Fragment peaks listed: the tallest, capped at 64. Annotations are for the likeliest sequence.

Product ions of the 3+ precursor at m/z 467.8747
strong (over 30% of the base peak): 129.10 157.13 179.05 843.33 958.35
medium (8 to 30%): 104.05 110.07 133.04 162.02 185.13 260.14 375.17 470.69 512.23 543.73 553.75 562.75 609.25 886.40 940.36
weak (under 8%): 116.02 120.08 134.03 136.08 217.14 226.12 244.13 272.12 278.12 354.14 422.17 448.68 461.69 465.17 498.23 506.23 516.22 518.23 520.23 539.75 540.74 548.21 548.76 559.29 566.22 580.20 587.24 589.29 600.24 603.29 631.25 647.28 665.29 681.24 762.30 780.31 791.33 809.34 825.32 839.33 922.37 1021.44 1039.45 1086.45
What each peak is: [(179.05, "y1"), (278.12, "y2"), (516.22, "y4"), (631.25, "y5"), (843.33, "y7"), (422.17, "y7²⁺"), (958.35, "y8"), (1086.45, "y9"), (543.73, "y9²⁺"), (609.25, "y10²⁺"), (185.13, "b2"), (559.29, "b5"), (886.40, "b8"), (512.23, "b9²⁺"), (562.75, "b10²⁺"), (825.32, "y7-H2O"), (600.24, "y10-H2O²⁺"), (553.75, "b10-H2O²⁺"), (603.29, "b11-H2O²⁺"), (157.13, "a2"), (244.13, "KD internal"), (260.14, "MK internal"), (354.14, "DHT internal"), (375.17, "MKD internal"), (465.17, "PDDH internal"), (566.22, "PDDHT internal"), (665.29, "PDDHTV internal"), (104.05, "M immonium"), (110.07, "H immonium"), (133.04, "C(cam) immonium")]
Top candidate: AIMKDPDDHTVC[Carbamidomethyl]
Probability correct: 99%
Runners-up: -
Modifications: carbamidomethylation on C12; Elemental formula: C57H92N16O21S2; Precursor mass error: -3.0 ppm; Source protein: NADH-cytochrome b5 reductase 3 (CYB5R3, P00387); Location: 193-204; Species: Homo sapiens; Observed mass: 1400.602 Da

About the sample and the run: The sample originates from Homo sapiens. Acquired with HCD fragmentation.